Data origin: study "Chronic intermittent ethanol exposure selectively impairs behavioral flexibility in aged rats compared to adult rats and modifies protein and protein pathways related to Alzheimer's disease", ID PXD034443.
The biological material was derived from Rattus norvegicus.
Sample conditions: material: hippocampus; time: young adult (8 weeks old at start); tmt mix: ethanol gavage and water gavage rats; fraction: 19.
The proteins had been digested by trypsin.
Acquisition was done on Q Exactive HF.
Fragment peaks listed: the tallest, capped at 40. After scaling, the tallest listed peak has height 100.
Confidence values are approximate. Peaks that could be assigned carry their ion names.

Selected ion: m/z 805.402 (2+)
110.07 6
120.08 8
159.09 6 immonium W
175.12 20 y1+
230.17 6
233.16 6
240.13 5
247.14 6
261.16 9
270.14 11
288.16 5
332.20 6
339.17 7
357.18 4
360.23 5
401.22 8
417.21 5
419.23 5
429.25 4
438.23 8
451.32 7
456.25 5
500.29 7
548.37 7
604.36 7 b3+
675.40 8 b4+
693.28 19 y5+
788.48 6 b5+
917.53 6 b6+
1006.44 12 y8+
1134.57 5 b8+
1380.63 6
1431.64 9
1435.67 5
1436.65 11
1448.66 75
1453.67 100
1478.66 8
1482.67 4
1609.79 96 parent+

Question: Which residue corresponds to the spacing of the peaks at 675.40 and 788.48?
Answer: The gap comes to 113.08. The residue that fits is leucine or isoleucine (L/I), residue mass 113.08.

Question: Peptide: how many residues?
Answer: 11 residues long.

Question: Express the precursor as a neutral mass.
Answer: First m/z − 1.00728, then × 2: 1608.789 Da.

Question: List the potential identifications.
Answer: {"[TMTpro]-GLEALEGC[Carbamidomethyl]WDR": "99%"}